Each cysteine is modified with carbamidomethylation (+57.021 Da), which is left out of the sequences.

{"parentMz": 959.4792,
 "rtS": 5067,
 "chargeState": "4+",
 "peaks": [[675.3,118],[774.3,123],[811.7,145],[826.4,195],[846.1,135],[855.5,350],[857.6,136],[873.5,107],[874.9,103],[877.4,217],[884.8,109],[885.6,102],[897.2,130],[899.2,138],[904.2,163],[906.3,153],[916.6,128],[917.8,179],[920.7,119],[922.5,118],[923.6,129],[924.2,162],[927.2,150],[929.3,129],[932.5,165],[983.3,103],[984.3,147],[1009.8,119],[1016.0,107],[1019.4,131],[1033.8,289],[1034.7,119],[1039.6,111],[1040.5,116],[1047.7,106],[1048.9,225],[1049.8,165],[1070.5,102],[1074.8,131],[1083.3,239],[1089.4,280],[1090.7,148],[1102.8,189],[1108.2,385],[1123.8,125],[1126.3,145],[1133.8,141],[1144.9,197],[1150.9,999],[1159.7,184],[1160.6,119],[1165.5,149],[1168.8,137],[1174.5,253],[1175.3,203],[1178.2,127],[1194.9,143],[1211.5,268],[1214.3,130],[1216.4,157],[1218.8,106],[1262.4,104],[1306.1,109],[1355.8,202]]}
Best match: NAQAPAHPSAHLEEDTVVAVLN[+0.9840]TIHEIVSDSLDNAR (prob. 0.40); NAQAPAHPSAHLEEDTVVAVLNTIHEIVSDSLDNAR at M+1 (prob. 0.25); N[+0.9840]AQAPAHPSAHLEEDTVVAVLNTIHEIVSDSLDNAR (prob. 0.15)
Precursor neutral mass: 3833.888 Da
Matched peaks for the leading candidate: y(32)+++ (1150.9); y(10)+ (1089.4); y(8)+ (877.4); y(12)+ (1355.8); b(22)++ (1133.8); y(6)+ (675.3)

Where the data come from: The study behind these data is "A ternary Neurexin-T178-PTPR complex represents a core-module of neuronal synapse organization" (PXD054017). The study's record names Mus musculus and Rattus norvegicus. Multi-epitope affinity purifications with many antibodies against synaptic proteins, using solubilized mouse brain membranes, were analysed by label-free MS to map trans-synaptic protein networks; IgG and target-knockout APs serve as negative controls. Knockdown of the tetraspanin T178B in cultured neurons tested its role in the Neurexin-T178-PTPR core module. Recorded for this sample: material: brain membrane fraction; treatment: affinity purification with anti-RTN4R; method: Orbitrap Elite, CID top10. Protein cleavage by trypsin. Fragment m/z values are accurate only to about 0.5.